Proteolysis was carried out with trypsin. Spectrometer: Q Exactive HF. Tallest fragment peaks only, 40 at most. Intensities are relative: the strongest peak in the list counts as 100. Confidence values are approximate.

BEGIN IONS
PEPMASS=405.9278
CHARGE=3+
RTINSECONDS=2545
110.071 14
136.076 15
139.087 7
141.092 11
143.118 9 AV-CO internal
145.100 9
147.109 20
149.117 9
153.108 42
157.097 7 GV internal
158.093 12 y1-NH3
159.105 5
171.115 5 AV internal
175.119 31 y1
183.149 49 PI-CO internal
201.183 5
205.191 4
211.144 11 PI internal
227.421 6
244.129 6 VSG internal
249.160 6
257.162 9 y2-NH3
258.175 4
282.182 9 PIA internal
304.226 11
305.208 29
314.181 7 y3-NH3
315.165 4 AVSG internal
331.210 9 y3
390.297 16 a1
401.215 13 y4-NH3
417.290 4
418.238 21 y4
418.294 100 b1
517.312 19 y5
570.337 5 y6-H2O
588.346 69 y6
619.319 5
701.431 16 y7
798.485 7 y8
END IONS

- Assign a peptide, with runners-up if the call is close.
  {"(+304.21)-IPIAVSGVR": "99%"}

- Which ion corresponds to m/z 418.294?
  The peak at m/z 418.294 belongs to b1, i.e. the first residue (I), charge 1+.

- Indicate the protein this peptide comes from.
  Ribosomal protein lateral stalk subunit P0 (RPLP0, A0A8C2RLL1), residues 2522 to 2530 (shared; other genes: 1).